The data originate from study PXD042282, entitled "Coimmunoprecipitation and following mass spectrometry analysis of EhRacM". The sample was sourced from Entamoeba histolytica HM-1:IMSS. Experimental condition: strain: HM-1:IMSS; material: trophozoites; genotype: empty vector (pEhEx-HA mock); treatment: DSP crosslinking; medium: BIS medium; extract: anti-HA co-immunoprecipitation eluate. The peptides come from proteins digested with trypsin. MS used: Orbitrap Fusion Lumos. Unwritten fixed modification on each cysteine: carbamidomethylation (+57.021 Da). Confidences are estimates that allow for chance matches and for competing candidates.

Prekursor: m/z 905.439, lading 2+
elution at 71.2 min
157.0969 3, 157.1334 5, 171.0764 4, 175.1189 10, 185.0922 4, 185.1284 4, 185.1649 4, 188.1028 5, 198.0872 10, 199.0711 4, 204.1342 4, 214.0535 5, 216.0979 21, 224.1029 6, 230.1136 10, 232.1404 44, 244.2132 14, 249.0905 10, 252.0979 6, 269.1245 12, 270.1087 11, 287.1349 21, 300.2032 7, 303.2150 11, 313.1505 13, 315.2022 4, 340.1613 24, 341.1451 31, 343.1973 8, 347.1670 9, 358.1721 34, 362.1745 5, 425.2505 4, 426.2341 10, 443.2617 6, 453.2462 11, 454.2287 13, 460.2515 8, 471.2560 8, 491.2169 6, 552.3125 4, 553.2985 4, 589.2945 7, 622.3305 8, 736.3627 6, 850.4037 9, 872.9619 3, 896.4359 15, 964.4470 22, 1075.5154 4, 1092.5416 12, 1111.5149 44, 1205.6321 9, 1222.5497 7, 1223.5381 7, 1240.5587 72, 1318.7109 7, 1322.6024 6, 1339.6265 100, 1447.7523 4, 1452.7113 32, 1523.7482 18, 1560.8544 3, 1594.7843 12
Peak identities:
175.1189,y1 +R
232.1404,y2 +G
347.1670,y3 +D
460.2515,y4 +I
589.2945,y5 +E
736.3627,y6 +F
850.4037,y7 +N
964.4470,y8 +N
1111.5149,y9 +F
1240.5587,y10 +E
1339.6265,y11 +V
1452.7113,y12 +I
1523.7482,y13 +A
1594.7843,y14 +A
216.0979,b2 +QS
287.1349,b3 +A
358.1721,b4 +A
471.2560,b5 +I
1222.5497,y10-H2O
1223.5381,y10-NH3
1322.6024,y11-NH3
198.0872,b2-H2O
199.0711,b2-NH3
269.1245,b3-H2O
270.1087,b3-NH3
340.1613,b4-H2O
341.1451,b4-NH3
453.2462,b5-H2O
454.2287,b5-NH3
552.3125,b6-H2O
553.2985,b6-NH3
188.1028,a2
443.2617,a5
896.4359,precursor-H2O^2
157.1334,int(AI-CO)
185.1284,int(AI)
230.1136,int(SAA)
343.1973,int(SAAI)
Best match: QSAAIVEFNNFEIDGR - very strong
Elemental formula: C79H120N22O27 | Theoretical neutral mass: 1808.8693 Da | Explained intensity: 80% | Protein: Enhancer binding protein 2 (EBP2), putative (EHI_056380, C4M6Y8) | Observed mass: 1808.863 Da | Order not fixed by the main ion series: Q1-S2